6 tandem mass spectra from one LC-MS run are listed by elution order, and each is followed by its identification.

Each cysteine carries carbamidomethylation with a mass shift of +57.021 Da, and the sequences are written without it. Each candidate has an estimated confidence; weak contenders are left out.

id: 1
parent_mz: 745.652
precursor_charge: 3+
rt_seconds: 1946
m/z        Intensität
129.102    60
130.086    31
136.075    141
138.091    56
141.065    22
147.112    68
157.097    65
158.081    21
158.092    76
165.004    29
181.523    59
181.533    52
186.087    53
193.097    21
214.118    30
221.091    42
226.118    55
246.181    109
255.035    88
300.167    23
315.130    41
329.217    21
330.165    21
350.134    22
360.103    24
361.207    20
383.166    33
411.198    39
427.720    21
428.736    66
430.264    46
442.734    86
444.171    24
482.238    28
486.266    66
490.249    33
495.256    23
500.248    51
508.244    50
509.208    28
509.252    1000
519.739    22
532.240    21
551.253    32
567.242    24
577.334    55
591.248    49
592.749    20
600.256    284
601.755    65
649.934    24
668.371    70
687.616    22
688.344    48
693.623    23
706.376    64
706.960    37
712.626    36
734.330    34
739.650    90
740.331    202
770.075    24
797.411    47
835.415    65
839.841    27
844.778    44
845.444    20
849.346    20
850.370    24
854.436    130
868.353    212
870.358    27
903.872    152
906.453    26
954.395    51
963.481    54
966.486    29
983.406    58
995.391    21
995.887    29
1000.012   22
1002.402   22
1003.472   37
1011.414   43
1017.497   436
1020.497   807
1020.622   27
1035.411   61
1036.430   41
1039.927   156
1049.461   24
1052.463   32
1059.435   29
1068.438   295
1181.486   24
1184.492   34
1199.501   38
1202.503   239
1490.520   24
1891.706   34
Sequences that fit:
1. VGGGGTAGGDRWEGEDEDEDVK, probability 99%
Calculated monoisotopic mass: 2233.9360 Da
Backbone bonds with an ion: 13 of 21
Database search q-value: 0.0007
Order taken from the database: G9-E13, G14-E15, D16-D18
What each peak is:
m/z 129.102: a2
m/z 130.086: y1-NH3
m/z 147.112: y1
m/z 157.097: b2
m/z 186.087: internal AGG
m/z 214.118: b3
m/z 246.181: y2
m/z 360.103: internal DED
m/z 361.207: y3
m/z 411.198: b6-H2O
m/z 482.238: b7-H2O
m/z 490.249: y4
m/z 500.248: b7
m/z 693.623: y20+++
m/z 712.626: y21+++
m/z 739.650: parent-H2O+++
m/z 839.841: y14++
m/z 849.346: y7
m/z 868.353: y15++
m/z 903.872: y16++
m/z 954.395: y17++
m/z 995.391: b20++
m/z 995.887: b20++ M+1
m/z 1002.402: y19-H2O++
m/z 1011.414: y19++
m/z 1035.411: y9
m/z 1039.927: y20++
m/z 1059.435: y21-H2O++
m/z 1068.438: y21++

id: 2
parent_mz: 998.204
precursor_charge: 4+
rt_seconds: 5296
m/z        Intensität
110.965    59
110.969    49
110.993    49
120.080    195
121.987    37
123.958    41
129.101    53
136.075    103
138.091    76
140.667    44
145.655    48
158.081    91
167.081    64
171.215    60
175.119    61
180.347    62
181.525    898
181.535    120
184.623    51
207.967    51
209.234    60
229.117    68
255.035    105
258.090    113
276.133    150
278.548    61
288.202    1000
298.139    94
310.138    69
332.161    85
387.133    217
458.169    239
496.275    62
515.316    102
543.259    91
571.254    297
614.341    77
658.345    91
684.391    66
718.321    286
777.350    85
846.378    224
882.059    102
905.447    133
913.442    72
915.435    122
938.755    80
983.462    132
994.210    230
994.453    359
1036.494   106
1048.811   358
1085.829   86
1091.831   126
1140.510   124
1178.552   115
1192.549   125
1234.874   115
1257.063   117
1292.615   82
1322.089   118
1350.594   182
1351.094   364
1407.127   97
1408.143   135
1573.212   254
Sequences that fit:
1. CPEALFQPSFLGMESCGIHETTFNSIMKCDVDIR, probability 90%
Calculated monoisotopic mass: 3988.7926 Da
Backbone bonds with an ion: 15 of 33
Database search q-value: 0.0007
Order taken from the database: C1-P2, P8-F10, M13-I18, H19-I26, C29-D32
What each peak is:
m/z 120.080: Imm-F
m/z 175.119: y1
m/z 229.117: internal DI
m/z 258.090: b2
m/z 276.133: internal FQ
m/z 288.202: y2
m/z 298.139: internal PEA
m/z 332.161: internal PSF
m/z 387.133: b3
m/z 458.169: b4
m/z 543.259: a5
m/z 571.254: b5
m/z 718.321: b6
m/z 777.350: y6
m/z 846.378: b7
m/z 905.447: y7
m/z 983.462: y16++
m/z 1036.494: y8
m/z 1048.811: y27+++
m/z 1140.510: y29+++
m/z 1234.874: b32+++
m/z 1322.089: y22++
m/z 1350.594: y23++
m/z 1351.094: y23++ M+1
m/z 1407.127: y24++

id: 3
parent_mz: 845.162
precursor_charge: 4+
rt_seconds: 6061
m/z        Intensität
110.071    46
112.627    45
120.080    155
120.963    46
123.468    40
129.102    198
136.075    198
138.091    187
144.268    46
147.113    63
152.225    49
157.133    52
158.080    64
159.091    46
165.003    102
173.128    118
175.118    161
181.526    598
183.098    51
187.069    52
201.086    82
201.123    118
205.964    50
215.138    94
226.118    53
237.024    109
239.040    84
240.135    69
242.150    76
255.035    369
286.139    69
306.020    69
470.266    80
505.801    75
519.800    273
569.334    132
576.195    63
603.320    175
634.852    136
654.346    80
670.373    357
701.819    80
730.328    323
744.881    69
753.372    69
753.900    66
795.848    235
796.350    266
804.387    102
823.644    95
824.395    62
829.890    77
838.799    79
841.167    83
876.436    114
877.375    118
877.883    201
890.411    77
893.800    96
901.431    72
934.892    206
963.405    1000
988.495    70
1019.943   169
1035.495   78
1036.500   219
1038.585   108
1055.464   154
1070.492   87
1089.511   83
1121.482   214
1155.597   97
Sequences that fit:
1. ELAQQIQKVVMALGDYMGASCHACIGGTNVR, probability 99%
Calculated monoisotopic mass: 3376.6149 Da
Backbone bonds with an ion: 14 of 30
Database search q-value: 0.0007
Order taken from the database: E1-K8, A19-A23, C24-I25, G26-V30
What each peak is:
m/z 110.071: Imm-H
m/z 136.075: Imm-Y
m/z 175.118: y1
m/z 215.138: a2
m/z 242.150: internal QI
m/z 286.139: internal LGD
m/z 470.266: b8++
m/z 519.800: b9++
m/z 569.334: b10++
m/z 603.320: y6
m/z 634.852: b11++
m/z 670.373: b12++
m/z 701.819: y13++
m/z 730.328: y14++
m/z 795.848: y15++
m/z 796.350: y15++ M+1
m/z 876.436: y8
m/z 877.375: y16++
m/z 877.883: y16++ M+1
m/z 934.892: y17++
m/z 963.405: y18++
m/z 988.495: b18++
m/z 1019.943: y19++
m/z 1038.585: b9
m/z 1055.464: y20++

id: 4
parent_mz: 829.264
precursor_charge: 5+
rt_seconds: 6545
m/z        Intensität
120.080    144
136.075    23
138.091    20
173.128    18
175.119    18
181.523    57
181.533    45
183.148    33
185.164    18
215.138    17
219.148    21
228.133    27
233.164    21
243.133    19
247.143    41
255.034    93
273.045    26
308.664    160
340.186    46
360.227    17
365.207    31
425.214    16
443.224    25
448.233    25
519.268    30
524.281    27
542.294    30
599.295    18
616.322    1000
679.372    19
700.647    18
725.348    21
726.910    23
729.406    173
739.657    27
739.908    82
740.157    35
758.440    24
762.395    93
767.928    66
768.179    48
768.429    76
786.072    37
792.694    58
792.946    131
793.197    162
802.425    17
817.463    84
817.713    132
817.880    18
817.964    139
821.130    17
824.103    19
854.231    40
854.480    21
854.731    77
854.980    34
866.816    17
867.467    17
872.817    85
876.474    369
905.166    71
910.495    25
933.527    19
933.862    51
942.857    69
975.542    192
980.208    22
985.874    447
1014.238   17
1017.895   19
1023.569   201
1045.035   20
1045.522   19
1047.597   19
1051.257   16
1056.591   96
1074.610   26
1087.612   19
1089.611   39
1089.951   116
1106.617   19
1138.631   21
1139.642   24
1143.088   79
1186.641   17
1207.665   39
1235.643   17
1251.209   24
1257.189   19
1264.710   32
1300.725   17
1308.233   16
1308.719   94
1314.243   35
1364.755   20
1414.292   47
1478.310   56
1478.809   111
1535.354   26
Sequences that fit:
1. AGVNTVTTLVENKKAQLVVIAHDVDPIELVVFLPALCR, probability 90%
Calculated monoisotopic mass: 4141.2973 Da
Backbone bonds with an ion: 17 of 37
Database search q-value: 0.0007
Order taken from the database: A1-V3, N4-T5, T7-V18, V19-V24, L36-C37
What each peak is:
m/z 120.080: Imm-F
m/z 175.119: y1
m/z 215.138: internal TL
m/z 219.148: internal VF-CO
m/z 228.133: b3
m/z 243.133: internal IE
m/z 247.143: internal VF
m/z 308.664: y5++
m/z 340.186: internal PIE
m/z 360.227: internal VFL
m/z 365.207: y6++
m/z 425.214: b5-H2O
m/z 443.224: b5
m/z 448.233: y3
m/z 519.268: y4
m/z 524.281: b6-H2O
m/z 542.294: b6
m/z 599.295: y5-NH3
m/z 616.322: y5
m/z 729.406: y6
m/z 872.817: b25+++
m/z 876.474: y7
m/z 905.166: b26+++
m/z 942.857: b27+++
m/z 975.542: y8
m/z 985.874: b28+++
m/z 1023.569: b29+++
m/z 1056.591: b30+++
m/z 1074.610: y9
m/z 1089.611: b31+++
m/z 1089.951: b31+++ M+1
m/z 1138.631: y20++
m/z 1251.209: b24++
m/z 1308.719: b25++
m/z 1478.310: b28++
m/z 1478.809: b28++ M+1

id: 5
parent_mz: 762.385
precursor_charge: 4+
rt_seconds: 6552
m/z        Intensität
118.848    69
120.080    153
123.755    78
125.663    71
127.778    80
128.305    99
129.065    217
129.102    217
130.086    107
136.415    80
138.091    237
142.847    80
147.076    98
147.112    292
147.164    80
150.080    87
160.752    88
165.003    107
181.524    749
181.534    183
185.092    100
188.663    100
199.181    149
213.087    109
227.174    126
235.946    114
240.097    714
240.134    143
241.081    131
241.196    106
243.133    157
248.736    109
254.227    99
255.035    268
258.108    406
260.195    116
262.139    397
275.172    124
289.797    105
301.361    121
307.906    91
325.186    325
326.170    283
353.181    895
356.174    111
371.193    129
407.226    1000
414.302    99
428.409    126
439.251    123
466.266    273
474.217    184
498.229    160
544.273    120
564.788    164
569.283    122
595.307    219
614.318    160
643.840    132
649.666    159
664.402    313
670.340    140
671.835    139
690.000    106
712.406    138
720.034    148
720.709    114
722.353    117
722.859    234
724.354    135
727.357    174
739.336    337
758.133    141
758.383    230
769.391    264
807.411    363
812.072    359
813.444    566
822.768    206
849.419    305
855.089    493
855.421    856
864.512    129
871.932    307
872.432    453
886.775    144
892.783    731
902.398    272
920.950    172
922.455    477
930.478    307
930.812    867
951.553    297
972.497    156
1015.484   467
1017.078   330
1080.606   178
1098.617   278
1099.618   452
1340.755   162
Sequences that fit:
1. EQILEEFSKVTEGLTDVILYHQPDDK, probability 99%
Calculated monoisotopic mass: 3045.5183 Da
Backbone bonds with an ion: 18 of 25
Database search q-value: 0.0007
Order taken from the database: E1-Q2, E6-F7, S8-V10, G13-L14, H21-Q22, P23-D24
What each peak is:
m/z 120.080: Imm-F
m/z 129.102: y1-H2O
m/z 130.086: y1-NH3
m/z 147.112: y1
m/z 240.097: b2-H2O
m/z 241.081: b2-NH3
m/z 258.108: b2
m/z 262.139: y2
m/z 353.181: b3-H2O
m/z 371.193: b3
m/z 466.266: b4-H2O
m/z 474.217: y4
m/z 544.273: b9-NH3++
m/z 564.788: y9++
m/z 595.307: b5-H2O
m/z 614.318: y10++
m/z 643.840: b11-H2O++
m/z 671.835: y11++
m/z 720.034: y19+++
m/z 722.353: y12++
m/z 724.354: b6-H2O
m/z 739.336: y6
m/z 758.133: parent-NH3++++
m/z 758.383: parent-NH3++++ M+1
m/z 807.411: y14++
m/z 812.072: y21+++
m/z 855.089: y22+++
m/z 855.421: y22+++ M+1
m/z 871.932: y15++
m/z 872.432: y15++ M+1
m/z 892.783: y23+++
m/z 902.398: y7
m/z 922.455: y16++
m/z 930.478: y24+++
m/z 930.812: y24+++ M+1
m/z 1015.484: y8

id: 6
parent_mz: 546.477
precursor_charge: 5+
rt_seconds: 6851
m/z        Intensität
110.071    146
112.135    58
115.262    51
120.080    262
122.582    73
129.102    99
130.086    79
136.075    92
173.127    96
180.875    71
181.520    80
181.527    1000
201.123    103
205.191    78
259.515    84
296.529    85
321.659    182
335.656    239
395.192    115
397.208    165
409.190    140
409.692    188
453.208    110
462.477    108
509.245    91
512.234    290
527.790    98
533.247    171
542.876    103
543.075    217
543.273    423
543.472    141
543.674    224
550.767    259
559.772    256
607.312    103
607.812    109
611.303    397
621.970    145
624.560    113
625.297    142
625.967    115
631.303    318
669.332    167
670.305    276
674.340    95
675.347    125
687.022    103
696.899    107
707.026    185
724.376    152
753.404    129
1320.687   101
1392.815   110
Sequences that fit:
1. DRFNHFSLTLNTNHGHILVDYSK, probability 90%
Calculated monoisotopic mass: 2727.3517 Da
Backbone bonds with an ion: 9 of 22
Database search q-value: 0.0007
Order taken from the database: D1-N4, S7-L8, L10-H16, Y21-K23
What each peak is:
m/z 110.071: Imm-H
m/z 120.080: Imm-F
m/z 129.102: y1-H2O
m/z 130.086: y1-NH3
m/z 136.075: Imm-Y
m/z 173.127: internal SL-CO
m/z 201.123: internal SL
m/z 335.656: b5++
m/z 397.208: y3
m/z 409.190: b6++
m/z 509.245: b8++
m/z 512.234: y4
m/z 533.247: b4
m/z 542.876: parent-H2O^5
m/z 543.075: parent-NH3^5
m/z 543.273: parent-NH3^5 M+1
m/z 543.472: parent-NH3^5 M+2
m/z 543.674: parent-NH3^5 M+3
m/z 550.767: b9-H2O++
m/z 559.772: b9++
m/z 607.312: b10-H2O++
m/z 607.812: b10-H2O++ M+1
m/z 611.303: y5
m/z 631.303: b16+++
m/z 670.305: b5
m/z 687.022: y18+++

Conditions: The sample analysed here came from Homo sapiens. The study improves an in vivo crosslinking mass spectrometry workflow using the azide-tagged crosslinker DSBSO, combining affinity enrichment on DBCO magnetic beads with size exclusion chromatography to map protein-protein interactions. Whole K562 cells or their nuclear extracts were crosslinked in replicates, and several SEC fractions per sample were analysed by LC-MS. Sample details: strain: K562; material: whole cells; treatment: in vivo crosslinking with DSBSO; dose: 2 mM DSBSO; extract: DBCO bead affinity enrichment of crosslinked peptides, size exclusion fractionation; fraction: SEC fraction 9. Protease: trypsin. MS/MS on Orbitrap Eclipse, fragmentation by HCD.